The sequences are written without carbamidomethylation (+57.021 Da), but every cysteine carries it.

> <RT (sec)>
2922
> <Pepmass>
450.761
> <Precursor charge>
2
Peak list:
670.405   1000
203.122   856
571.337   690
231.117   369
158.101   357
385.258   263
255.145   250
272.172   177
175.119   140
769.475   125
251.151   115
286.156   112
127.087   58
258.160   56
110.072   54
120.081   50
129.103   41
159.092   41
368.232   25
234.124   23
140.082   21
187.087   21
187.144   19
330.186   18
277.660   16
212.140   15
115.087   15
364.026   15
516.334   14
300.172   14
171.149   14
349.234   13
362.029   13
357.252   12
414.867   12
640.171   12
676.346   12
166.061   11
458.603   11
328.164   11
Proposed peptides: {"MVVWLPR": "99%"}
Modifications: none
Monoisotopic mass: 899.5051 Da
Matched intensity: 82%
Backbone bonds with an ion: 6 of 6
Protein match: DNA polymerase subunit gamma-1 (POLG, P54098)
Order not shown by the fragments: none
Peak labels: 670.41 [y5], 203.12 [a2], 571.34 [y4], 231.12 [b2], 385.26 [y3], 255.15 [y2-NH3], 272.17 [y2], 175.12 [y1], 769.48 [y6], 286.16 [int(VW)], 258.16 [int(VW-CO)], 159.09 [imm(W)], 368.23 [y3-NH3], 330.19 [b3], 277.66 [y4-NH3^2], 300.17 [int(WL)]

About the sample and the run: Sampled organism(s): Homo sapiens. MS/MS fragmentation: HCD.